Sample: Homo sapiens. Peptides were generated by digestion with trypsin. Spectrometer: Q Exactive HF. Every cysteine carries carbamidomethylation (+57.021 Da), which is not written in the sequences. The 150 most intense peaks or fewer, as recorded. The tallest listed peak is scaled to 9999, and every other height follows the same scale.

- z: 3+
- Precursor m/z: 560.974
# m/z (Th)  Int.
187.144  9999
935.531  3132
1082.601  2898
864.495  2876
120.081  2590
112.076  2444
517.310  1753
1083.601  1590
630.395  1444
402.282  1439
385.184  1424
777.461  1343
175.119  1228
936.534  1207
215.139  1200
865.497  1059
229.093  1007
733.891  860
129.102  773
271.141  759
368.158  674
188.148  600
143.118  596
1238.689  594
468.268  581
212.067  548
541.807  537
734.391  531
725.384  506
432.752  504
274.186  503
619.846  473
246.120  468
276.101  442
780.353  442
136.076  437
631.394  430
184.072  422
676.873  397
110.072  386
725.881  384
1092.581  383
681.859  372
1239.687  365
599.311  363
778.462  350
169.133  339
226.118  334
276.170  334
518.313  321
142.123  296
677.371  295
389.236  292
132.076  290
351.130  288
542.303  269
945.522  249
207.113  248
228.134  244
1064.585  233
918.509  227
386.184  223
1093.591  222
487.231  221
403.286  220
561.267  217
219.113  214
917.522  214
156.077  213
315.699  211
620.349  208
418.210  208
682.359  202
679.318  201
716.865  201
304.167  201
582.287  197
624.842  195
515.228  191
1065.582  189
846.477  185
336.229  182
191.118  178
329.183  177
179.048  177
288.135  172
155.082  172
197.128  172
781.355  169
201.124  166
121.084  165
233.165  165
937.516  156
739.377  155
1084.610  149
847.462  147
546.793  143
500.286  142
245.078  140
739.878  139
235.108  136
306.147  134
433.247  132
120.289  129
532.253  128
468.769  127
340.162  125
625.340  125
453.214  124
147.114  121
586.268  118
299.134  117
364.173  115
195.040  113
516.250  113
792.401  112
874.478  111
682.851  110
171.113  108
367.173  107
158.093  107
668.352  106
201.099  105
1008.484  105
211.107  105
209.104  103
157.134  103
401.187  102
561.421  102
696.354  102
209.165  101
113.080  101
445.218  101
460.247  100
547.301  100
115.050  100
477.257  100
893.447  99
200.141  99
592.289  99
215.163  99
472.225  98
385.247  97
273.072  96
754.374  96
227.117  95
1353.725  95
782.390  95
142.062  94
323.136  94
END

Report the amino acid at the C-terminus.
Arginine [R].

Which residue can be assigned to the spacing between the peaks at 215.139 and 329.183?
Observed difference: 114.044. Matching residue: asparagine (N). Residue mass: 114.043.

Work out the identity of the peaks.
175.119 = y1; 274.186 = y2; 402.282 = y3; 517.310 = y4; 630.395 = y5; 315.699 = y5++; 777.461 = y6; 389.236 = y6++; 864.495 = y7; 432.752 = y7++; 935.531 = y8; 468.268 = y8++; 1082.601 = y9; 541.807 = y9++; 1238.689 = y10; 619.846 = y10++; 676.873 = y11++; 733.891 = y12++; 215.139 = b2; 329.183 = b3; 599.311 = b5; 158.093 = y1-NH3; 500.286 = y4-NH3; 846.477 = y7-H2O; 847.462 = y7-NH3; 917.522 = y8-H2O; 918.509 = y8-NH3; 1064.585 = y9-H2O; 668.352 = y11-NH3++; 725.384 = y12-NH3++; 197.128 = b2-H2O; 582.287 = b5-NH3; 187.144 = a2; 191.118 = FA-CO internal; 200.141 = LN-CO internal; 201.099 = NN-CO internal; 207.113 = SF-CO internal; 219.113 = FA internal; 228.134 = LN internal; 229.093 = NN internal; 235.108 = SF internal; 271.141 = NK(fo) internal; 276.170 = K(fo)F-CO internal; 288.135 = FAS-H2O internal; 304.167 = K(fo)F internal; 306.147 = FAS internal; 385.184 = NNK(fo) internal; 418.210 = NK(fo)F internal; 453.214 = FASF internal; 532.253 = NNK(fo)F internal; 120.081 = immonium F; 121.084 = immonium F M+1; 188.148 = a2 M+1; 386.184 = NNK(fo) internal M+1; 403.286 = y3 M+1; 468.769 = y8++ M+1; 518.313 = y4 M+1; 542.303 = y9++ M+1; 620.349 = y10++ M+1; 631.394 = y5 M+1; 677.371 = y11++ M+1; 725.881 = y12-NH3++ M+1; 734.391 = y12++ M+1; 778.462 = y6 M+1; 865.497 = y7 M+1; 936.534 = y8 M+1; 1065.582 = y9-H2O M+1; 1083.601 = y9 M+1; 1084.610 = y9 M+2; 1239.687 = y10 M+1

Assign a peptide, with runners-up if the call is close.
TLNNK(fo)FASFIDKVR
Chance of being right: 90%
Runners-up: n/a

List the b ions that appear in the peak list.
b2, b3 and b5.

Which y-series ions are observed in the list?
y1, y2, y3, y4, y5, y6, y7, y8, y9, y10, y11 and y12.

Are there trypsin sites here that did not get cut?
Yes: after K12 (1 in all).

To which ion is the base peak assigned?
The ion at m/z 187.144 is a2, corresponding to the first 2 residues (TL), charge 1+, minus CO.